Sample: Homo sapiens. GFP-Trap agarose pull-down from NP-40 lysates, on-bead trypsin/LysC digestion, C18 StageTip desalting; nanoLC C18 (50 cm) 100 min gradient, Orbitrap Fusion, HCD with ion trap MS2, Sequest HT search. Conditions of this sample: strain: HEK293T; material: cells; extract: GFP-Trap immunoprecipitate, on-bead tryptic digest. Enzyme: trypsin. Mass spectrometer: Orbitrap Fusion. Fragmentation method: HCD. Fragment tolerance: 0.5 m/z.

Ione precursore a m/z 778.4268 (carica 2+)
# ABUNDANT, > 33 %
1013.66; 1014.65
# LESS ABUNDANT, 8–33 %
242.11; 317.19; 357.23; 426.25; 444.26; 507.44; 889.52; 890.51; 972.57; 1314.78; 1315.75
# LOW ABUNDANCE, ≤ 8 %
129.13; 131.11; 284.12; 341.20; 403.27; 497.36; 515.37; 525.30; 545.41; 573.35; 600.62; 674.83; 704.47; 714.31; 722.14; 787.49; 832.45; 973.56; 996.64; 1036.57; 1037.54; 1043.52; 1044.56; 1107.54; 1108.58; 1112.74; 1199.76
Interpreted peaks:
- y5, 545.41
- y7 +NK, 787.49
- y9 +PE, 1013.66
- y9(2+), 507.44
- y10 +V, 1112.74
- y11 +S, 1199.76
- y11(2+), 600.62
- y12 +D, 1314.78
- y13(2+) +Q, 722.14
- b2 +LQ, 242.11
- b3 +D, 357.23
- b4 +S, 444.26
- y9-NH3, 996.64
- b4-H2O, 426.25
- b5-H2O, 525.30
- a5, 515.37
- y9 isotope, 1014.65
- y12 isotope, 1315.75
Best candidate: LQDSVPENKGISLR (firm, 99%)
Calculated mass: 1554.8366 Da
Precursor mass error: +1.6 ppm
Explained intensity: 64%
Backbone bonds with an ion: 7 of 13
Organism: Homo sapiens
Residues whose order the peaks leave open: P6-E7, N8-K9, G10-R14